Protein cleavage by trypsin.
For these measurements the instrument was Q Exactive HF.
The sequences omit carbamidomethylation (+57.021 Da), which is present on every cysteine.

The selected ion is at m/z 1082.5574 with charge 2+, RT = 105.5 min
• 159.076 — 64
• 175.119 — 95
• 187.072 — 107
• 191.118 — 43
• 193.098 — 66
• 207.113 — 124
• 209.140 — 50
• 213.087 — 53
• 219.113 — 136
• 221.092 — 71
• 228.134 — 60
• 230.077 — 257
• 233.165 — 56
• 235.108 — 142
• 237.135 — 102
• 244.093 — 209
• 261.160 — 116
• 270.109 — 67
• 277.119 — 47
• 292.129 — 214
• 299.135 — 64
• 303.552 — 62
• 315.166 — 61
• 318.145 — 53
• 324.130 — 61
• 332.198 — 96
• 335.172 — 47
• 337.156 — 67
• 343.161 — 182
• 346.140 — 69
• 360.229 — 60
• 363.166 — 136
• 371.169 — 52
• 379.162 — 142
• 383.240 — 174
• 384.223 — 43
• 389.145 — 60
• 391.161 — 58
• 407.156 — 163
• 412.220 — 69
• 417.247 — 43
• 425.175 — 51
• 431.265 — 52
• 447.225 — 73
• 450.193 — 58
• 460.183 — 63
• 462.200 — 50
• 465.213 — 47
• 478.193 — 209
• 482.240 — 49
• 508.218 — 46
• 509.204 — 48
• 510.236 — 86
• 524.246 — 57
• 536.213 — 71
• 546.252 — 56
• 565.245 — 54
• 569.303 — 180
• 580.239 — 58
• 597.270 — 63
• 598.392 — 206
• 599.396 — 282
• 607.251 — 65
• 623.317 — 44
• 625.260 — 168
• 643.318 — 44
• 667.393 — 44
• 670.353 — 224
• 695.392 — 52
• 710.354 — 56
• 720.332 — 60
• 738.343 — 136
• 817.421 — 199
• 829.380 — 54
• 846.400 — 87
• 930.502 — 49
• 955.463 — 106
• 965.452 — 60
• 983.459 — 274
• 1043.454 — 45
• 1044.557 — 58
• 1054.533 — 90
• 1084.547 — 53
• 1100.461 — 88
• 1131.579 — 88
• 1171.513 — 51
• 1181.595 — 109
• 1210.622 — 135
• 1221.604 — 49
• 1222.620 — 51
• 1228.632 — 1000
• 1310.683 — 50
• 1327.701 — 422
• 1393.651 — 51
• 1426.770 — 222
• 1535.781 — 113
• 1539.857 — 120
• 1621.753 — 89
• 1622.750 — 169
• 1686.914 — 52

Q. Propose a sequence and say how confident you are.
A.
1. DAGYAFLVVPSNIFTGEHVK (prob. 99%)

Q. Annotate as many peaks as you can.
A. 159.08 is a2+, 187.07 is b2+, 191.12 is AF-CO internal, 193.10 is GY-CO internal, 207.11 is YA-CO internal, 209.14 is HV-CO internal, 219.11 is AF internal, 221.09 is GY internal, 228.13 is NI internal, 233.17 is FL-CO internal, 235.11 is YA internal, 237.14 is HV internal, 244.09 is b3+, 261.16 is FL internal, 292.13 is AGY internal, 299.14 is PSN internal, 315.17 is SNI internal, 324.13 is GEH internal, 332.20 is AFL internal, 360.23 is FLV internal, 363.17 is AGYA internal, 379.16 is a4+, 383.24 is y3+, 389.15 is b4-H2O+, 407.16 is b4+, 412.22 is PSNI internal, 425.18 is TGEH internal, 431.27 is AFLV internal, 460.18 is b5-H2O+, 478.19 is b5+, 569.30 is y5+, 597.27 is a6+, 607.25 is b6-H2O+, 625.26 is b6+, 670.35 is y6+, 710.35 is a7+, 720.33 is b7-H2O+, 738.34 is b7+, 817.42 is y7+, 930.50 is y8+, 1044.56 is y9+, 1131.58 is y10+, 1210.62 is y11-H2O+, 1228.63 is y11+, 1310.68 is y12-NH3+, 1327.70 is y12+, 1426.77 is y13+, 1539.86 is y14+, 1686.91 is y15+

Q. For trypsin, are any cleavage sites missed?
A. None.

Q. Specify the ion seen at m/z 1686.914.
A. What appears at m/z 1686.914 is y15+, namely the last 15 residues (FLVVPSNIFTGEHVK), charge 1+.

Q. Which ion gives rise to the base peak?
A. Identity of m/z 1228.632: y11+ - the last 11 residues (PSNIFTGEHVK), charge 1+.